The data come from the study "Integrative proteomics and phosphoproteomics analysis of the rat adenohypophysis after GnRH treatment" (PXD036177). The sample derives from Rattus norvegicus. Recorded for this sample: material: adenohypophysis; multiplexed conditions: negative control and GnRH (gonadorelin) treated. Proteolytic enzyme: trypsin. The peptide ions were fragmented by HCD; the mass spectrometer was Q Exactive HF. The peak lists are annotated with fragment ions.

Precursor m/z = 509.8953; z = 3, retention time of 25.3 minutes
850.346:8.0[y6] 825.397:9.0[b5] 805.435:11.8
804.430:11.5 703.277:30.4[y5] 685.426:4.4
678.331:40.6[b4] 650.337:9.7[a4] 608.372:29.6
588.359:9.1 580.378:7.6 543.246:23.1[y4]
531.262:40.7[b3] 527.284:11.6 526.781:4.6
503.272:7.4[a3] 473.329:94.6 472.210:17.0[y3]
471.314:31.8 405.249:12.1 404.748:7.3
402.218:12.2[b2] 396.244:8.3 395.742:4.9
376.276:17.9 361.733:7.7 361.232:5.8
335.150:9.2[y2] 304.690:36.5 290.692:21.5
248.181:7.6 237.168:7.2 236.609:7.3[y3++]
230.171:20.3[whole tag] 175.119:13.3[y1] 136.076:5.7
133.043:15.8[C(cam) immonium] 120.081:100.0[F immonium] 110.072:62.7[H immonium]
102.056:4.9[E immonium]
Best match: [TMT6plex]-GDEFFC[Carbamidomethyl]AHC[Carbamidomethyl]R
How sure: 99%
Molecular formula: C62[13C]4H95N18[15N]O19S2
Calculated mass: 1526.6598 Da
Explained intensity: 55%
Bonds covered: 8 of 9
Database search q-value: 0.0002
Organism: Rattus norvegicus
Neutral mass: 1526.664 Da
Probable second peptide in the scan: [TMT6plex]-LAGHLSEDPK[TMT6plex], 3+, precursor 508.97. Ions: y1 376.28, b3 471.31, y2 473.33, y3 588.36, b4 608.37, y5 804.43